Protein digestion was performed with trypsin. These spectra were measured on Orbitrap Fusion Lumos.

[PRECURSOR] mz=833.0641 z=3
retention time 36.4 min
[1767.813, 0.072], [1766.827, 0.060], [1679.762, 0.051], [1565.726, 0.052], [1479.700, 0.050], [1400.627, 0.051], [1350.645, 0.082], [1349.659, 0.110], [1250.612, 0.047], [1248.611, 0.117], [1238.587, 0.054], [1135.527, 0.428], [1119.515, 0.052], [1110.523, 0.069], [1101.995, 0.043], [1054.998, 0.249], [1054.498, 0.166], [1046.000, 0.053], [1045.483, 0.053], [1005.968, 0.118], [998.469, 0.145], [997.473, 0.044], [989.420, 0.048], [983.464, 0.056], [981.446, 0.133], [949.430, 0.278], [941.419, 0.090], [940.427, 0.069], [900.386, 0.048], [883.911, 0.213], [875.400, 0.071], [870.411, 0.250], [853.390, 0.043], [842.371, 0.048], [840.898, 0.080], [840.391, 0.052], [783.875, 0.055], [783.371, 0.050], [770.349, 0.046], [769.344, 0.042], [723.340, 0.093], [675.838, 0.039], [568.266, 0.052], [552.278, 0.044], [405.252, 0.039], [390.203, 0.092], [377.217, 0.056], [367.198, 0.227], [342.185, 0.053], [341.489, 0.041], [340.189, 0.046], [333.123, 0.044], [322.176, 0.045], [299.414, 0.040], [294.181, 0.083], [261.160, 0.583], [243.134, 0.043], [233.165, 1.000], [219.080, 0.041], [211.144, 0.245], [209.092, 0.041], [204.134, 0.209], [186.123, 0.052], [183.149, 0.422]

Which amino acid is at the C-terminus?
K (lysine).

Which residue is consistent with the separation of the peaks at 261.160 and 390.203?
The interval measures 129.043 and matches glutamate (E), residue mass 129.043.

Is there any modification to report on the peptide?
The answer is no.

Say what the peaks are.
a2 233.165
b2 261.160
y10 1135.527
PI-28 internal 183.149
y17^2 949.430
y8 870.411
y19^2 iso1 1054.998
PI internal 211.144
y3 367.198
y16^2 883.911
y2 204.134
y19^2 1054.498
y9 998.469
y9-17 981.446
y18^2 1005.968
y11 1248.611
y12 1349.659
y7 723.340
b3 390.203
y15^2 iso1 840.898
y16-17^2 875.400
y17-18^2 940.427
y14^2 iso1 783.875
PIM internal 342.185
y19-18^2 1045.483
y10^2 568.266
y2-18 186.123
y14 1565.726
y15^2 840.391
y15 1679.762
y14^2 783.371
LEP internal 340.189
LEP-18 internal 322.176
y5 552.278
MSN internal 333.123
LE internal 243.134
y8-17 853.390
MS internal 219.080

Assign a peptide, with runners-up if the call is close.
FLEPIMSNSETIHQFGNNAYGK
Match confidence: firm
Competing matches: none found

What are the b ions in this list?
b2 and b3.